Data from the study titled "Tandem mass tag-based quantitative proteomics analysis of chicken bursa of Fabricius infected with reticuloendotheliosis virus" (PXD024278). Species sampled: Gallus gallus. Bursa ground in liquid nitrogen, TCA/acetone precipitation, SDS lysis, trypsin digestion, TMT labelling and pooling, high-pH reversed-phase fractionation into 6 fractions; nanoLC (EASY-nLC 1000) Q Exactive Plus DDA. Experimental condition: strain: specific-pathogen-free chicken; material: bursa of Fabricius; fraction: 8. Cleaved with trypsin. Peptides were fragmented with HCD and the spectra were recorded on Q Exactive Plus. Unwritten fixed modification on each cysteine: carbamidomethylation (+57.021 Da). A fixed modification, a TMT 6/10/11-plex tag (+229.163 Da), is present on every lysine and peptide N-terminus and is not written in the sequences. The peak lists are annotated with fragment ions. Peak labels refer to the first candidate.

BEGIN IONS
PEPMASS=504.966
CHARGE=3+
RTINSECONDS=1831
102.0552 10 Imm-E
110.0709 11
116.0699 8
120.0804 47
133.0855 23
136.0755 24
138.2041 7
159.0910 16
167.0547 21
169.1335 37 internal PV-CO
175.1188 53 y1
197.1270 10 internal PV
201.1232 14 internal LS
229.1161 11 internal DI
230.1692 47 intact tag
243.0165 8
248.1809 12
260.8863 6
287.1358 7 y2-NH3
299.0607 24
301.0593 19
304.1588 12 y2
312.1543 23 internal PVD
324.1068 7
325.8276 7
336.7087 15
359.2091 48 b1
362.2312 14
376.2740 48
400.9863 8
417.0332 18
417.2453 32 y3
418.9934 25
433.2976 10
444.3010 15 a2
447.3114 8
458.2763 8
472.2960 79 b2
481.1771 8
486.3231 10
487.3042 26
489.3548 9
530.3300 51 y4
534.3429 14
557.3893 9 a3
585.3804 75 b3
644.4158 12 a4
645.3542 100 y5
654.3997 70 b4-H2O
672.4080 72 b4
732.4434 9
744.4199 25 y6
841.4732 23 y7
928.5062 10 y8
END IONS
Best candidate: EILSPVDIIER
Estimated confidence: confident
PTMs: only the fixed ones | Elemental formula: C65[13C]4H118N15[15N]O21 | Monoisotopic mass: 1511.8762 Da | Share of listed intensity explained: 64% | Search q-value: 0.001 | Protein: Phospholipid phosphatase 3 (PLPP3, A0A8V1A104) | Protein's organism: Gallus gallus | Residues the ladder does not order: none